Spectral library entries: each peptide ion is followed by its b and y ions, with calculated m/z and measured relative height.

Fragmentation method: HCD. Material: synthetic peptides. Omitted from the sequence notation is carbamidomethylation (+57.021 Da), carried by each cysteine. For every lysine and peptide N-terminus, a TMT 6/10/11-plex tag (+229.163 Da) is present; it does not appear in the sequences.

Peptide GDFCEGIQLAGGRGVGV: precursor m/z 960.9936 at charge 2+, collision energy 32
1) ion 287.192: 110 b1
2) ion 402.219: 1000 b2
3) ion 549.287: 140 b3
4) ion 601.342: 320 y7
5) ion 672.379: 260 y8
6) ion 709.318: 170 b4
7) ion 785.463: 150 y9
8) ion 795.898: 500 b13++
9) ion 824.409: 140 b14++
10) ion 838.360: 390 b5
11) ion 873.943: 250 b15++
12) ion 895.382: 310 b6
13) ion 902.454: 170 b16++
14) ion 913.521: 290 y10
15) ion 1008.466: 240 b7
16) ion 1083.627: 420 y12
17) ion 1136.524: 300 b8
18) ion 1212.670: 140 y13
19) ion 1249.608: 180 b9
20) ion 1320.646: 130 b10
21) ion 1519.769: 220 y15

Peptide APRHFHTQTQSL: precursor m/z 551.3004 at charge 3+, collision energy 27
1) ion 132.102: 140 y1
2) ion 219.134: 480 y2
3) ion 448.240: 60 y4
4) ion 488.277: 280 b6++
5) ion 538.801: 140 b7++
6) ion 602.831: 520 b8++
7) ion 653.354: 460 b9++
8) ion 717.384: 1000 b10++
9) ion 760.900: 170 b11++

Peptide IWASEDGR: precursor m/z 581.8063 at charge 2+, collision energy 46
1) ion 175.119: 950 y1
2) ion 232.140: 1000 y2
3) ion 343.254: 460 b1
4) ion 347.167: 80 y3
5) ion 529.334: 180 b2
6) ion 563.242: 40 y5
7) ion 600.371: 110 b3
8) ion 634.279: 50 y6
9) ion 687.403: 40 b4
10) ion 820.358: 90 y7
11) ion 931.472: 20 b6
12) ion 988.494: 30 b7

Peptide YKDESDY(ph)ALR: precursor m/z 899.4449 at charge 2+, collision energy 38
1) ion 175.119: 950 y1
2) ion 288.203: 120 y2
3) ion 359.240: 110 y3
4) ion 393.234: 140 b1
5) ion 541.300: 20 b5++
6) ion 598.814: 460 b6++
7) ion 602.270: 1000 y4
8) ion 703.332: 90 y9++
9) ion 717.297: 70 y5
10) ion 720.328: 260 b7++
11) ion 750.491: 160 b2
12) ion 755.847: 240 b8++
13) ion 804.329: 270 y6
14) ion 812.389: 180 b9++
15) ion 865.518: 720 b3
16) ion 933.371: 370 y7
17) ion 994.561: 130 b4
18) ion 1048.398: 120 y8
19) ion 1081.593: 40 b5
20) ion 1196.620: 440 b6
21) ion 1405.656: 50 y9
22) ion 1439.650: 40 b7
23) ion 1510.687: 70 b8
24) ion 1623.771: 150 b9

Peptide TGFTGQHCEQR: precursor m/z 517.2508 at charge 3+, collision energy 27
1) ion 175.119: 380 y1
2) ion 303.178: 680 y2
3) ion 365.158: 910 y5++
4) ion 432.220: 260 y3
5) ion 457.698: 250 y7++
6) ion 479.751: 380 b7++
7) ion 535.308: 430 b3
8) ion 559.766: 200 b8++
9) ion 592.251: 860 y4
10) ion 624.287: 1000 b9++
11) ion 636.355: 320 b4
12) ion 688.317: 380 b10++
13) ion 693.377: 370 b5
14) ion 729.310: 920 y5
15) ion 821.435: 610 b6

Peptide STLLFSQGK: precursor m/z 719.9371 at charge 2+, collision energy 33
1) ion 317.202: 240 b1
2) ion 376.276: 200 y1
3) ion 418.250: 400 b2
4) ion 433.297: 450 y2
5) ion 531.334: 770 b3
6) ion 561.356: 250 y3
7) ion 644.418: 910 b4
8) ion 648.388: 790 y4
9) ion 791.486: 630 b5
10) ion 795.456: 1000 y5
11) ion 878.518: 230 b6
12) ion 908.540: 570 y6
13) ion 1006.577: 180 b7
14) ion 1021.624: 300 y7
15) ion 1063.599: 100 b8
16) ion 1122.672: 300 y8

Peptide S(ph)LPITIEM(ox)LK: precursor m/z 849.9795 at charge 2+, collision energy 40
1) ion 376.276: 1000 y1
2) ion 397.169: 900 b1
3) ion 489.360: 490 y2
4) ion 510.253: 70 b2
5) ion 607.305: 20 b3
6) ion 636.395: 110 y3
7) ion 720.389: 90 b4
8) ion 765.438: 100 y4
9) ion 878.522: 60 y5
10) ion 934.521: 30 b6
11) ion 979.570: 60 y6
12) ion 1063.564: 30 b7
13) ion 1189.706: 140 y8